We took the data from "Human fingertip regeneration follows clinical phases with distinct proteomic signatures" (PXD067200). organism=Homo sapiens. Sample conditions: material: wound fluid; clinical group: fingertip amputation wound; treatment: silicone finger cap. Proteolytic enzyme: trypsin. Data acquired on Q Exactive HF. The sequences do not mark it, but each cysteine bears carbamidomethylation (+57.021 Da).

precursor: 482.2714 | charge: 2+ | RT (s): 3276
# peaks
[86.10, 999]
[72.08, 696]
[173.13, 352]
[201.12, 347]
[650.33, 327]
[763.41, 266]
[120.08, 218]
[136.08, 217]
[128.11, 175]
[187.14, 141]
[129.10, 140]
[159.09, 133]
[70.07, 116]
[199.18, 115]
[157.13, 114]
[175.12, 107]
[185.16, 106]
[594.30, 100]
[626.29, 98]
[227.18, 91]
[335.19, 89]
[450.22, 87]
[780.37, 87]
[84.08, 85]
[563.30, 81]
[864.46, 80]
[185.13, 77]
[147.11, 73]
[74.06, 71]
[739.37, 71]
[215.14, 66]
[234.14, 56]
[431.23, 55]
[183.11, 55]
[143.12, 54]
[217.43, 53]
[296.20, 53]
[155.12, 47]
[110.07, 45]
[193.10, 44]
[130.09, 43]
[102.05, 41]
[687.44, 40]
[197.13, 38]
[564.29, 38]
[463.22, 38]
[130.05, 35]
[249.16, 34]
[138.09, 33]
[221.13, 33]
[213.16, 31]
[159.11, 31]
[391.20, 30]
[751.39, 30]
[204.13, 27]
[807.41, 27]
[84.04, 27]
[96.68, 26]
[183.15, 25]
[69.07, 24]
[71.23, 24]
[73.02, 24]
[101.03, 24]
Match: none found
Measured neutral mass: 962.528 Da